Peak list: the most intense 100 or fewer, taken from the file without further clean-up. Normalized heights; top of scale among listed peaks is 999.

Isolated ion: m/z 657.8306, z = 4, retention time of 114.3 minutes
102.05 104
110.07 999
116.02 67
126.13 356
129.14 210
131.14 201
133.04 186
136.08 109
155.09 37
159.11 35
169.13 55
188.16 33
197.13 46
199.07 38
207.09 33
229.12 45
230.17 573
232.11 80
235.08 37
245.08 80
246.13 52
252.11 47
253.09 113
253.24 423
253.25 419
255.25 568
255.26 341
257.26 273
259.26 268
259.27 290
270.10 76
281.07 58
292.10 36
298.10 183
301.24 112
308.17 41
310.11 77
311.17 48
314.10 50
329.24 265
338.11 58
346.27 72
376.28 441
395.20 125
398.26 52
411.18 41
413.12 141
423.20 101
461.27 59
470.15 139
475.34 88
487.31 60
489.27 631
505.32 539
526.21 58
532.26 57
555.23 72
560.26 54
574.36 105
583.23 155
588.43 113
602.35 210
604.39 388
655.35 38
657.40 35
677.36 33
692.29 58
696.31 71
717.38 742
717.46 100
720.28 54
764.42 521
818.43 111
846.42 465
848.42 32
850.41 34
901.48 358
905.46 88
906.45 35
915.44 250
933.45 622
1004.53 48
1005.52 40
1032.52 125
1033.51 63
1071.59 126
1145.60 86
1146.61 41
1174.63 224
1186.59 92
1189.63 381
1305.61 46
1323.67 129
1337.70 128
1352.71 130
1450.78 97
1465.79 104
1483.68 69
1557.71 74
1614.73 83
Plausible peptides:
1. (tmt)-VC(cam)IDESVLC(cam)HDGLHC(cam)VEK(tmt) (very high)
Precursor error: +0.8 ppm; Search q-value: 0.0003; Species: Mytilus galloprovincialis
Peaks accounted for:
102.05,E immonium
110.07,H immonium
126.13,tag reporter
129.14,tag reporter
131.14,tag reporter
133.04,C(cam) immonium
229.12,ID internal
230.17,intact tag
245.08,DE internal
253.09,HD internal
270.10,C(cam)H-CO internal
298.10,C(cam)H internal
301.24,a1
308.17,GLH internal
310.11,HDG internal
329.24,b1
376.28,y1
411.18,LC(cam)H internal
413.12,C(cam)HD internal
423.20,HDGL internal
461.27,a2
470.15,C(cam)HDG internal
487.31,y2-H2O
489.27,b2
505.32,y2
526.21,LC(cam)HD internal
574.36,a3
602.35,b3
604.39,y3
717.38,b4
764.42,y4
818.43,a5
846.42,b5
901.48,y5
905.46,a6
915.44,b6-H2O
933.45,b6
1004.53,a7
1032.52,b7
1071.59,y7
1145.60,b8
1146.61,b8 isotope
1323.67,y9
1483.68,y10
1557.71,b11
1614.73,b12

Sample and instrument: Organism: Mytilus galloprovincialis. Experimental condition: material: oocytes; multiplexed conditions: seawater control, DMSO 1.5 M, ethylene glycol 1.5 M, each cryoprotectant with flash freezing or monitored slow freezing; fraction: 4. For digestion, trypsin was used. MS instrument: LTQ Orbitrap Elite.